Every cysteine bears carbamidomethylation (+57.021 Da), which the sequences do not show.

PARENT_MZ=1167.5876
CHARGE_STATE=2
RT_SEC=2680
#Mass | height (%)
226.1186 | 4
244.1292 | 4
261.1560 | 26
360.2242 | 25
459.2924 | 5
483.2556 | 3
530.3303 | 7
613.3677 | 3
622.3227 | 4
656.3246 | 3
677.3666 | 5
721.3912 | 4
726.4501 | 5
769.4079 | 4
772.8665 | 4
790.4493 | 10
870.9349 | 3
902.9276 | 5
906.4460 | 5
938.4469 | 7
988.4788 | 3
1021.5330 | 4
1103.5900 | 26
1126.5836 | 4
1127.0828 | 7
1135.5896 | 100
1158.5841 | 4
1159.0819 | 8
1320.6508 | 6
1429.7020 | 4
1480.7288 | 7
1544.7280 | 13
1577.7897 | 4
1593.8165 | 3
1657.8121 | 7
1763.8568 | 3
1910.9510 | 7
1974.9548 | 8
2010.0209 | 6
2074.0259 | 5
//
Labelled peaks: 261.1560 (y2 +NK) | 360.2242 (y3 +V) | 459.2924 (y4 +V) | 530.3303 (y5 +A) | 677.3666 (y6 +M[Oxidation]) | 790.4493 (y7 +I) | 656.3246 (b6) | 769.4079 (b7 +L) | 1429.7020 (b12) | 1544.7280 (b13 +D) | 772.8665 (b13++) | 1657.8121 (b14 +I) | 902.9276 (b15++ +M[Oxidation]) | 938.4469 (b16++ +A) | 1974.9548 (b17 +V) | 2074.0259 (b18 +V) | 244.1292 (y2-NH3) | 613.3677 (y6-CH4SO) | 726.4501 (y7-CH4SO) | 1480.7288 (b13-CH4SO) | 1593.8165 (b14-CH4SO) | 1910.9510 (b17-CH4SO) | 2010.0209 (b18-CH4SO) | 1135.5896 (precursor-CH4SO++) | 1158.5841 (precursor-H2O++) | 1159.0819 (precursor-NH3++)
What it could be:
- VEGQELLVM[Oxidation]REEDIM[Oxidation]AVVNK (fairly high)
PTMs: oxidation on M9 and oxidation on M15; Monoisotopic mass: 2333.1607 Da; Matched intensity: 78%; Cleavages seen: 9 of 19; Taxon: Cupriavidus necator; Precursor neutral mass: 2333.161 Da; Stretches of unproven order: V1-L6, V8-E12, N19-K20

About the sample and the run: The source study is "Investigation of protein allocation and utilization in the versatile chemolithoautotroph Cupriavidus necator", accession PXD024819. Organism(s): Cupriavidus necator H16. The study asks how the chemolithoautotroph Cupriavidus necator H16 allocates its proteome across growth conditions. Cells were grown in chemostats limited by fructose, formate, succinate or ammonium, with the dilution (growth) rate raised stepwise from 0.05 to 0.25 per hour. Steady-state proteomes were quantified label-free and used to constrain a resource balance analysis model. Sample conditions: strain: H16 (DSM 428); genome: GCA_000009285.2; material: whole cells; setting: chemostat steady state; medium: minimal medium, ammonium limitation (fructose carbon source); dilution rate: 0.25 per hour. The digestion used trypsin. Acquired on Q Exactive HF with HCD.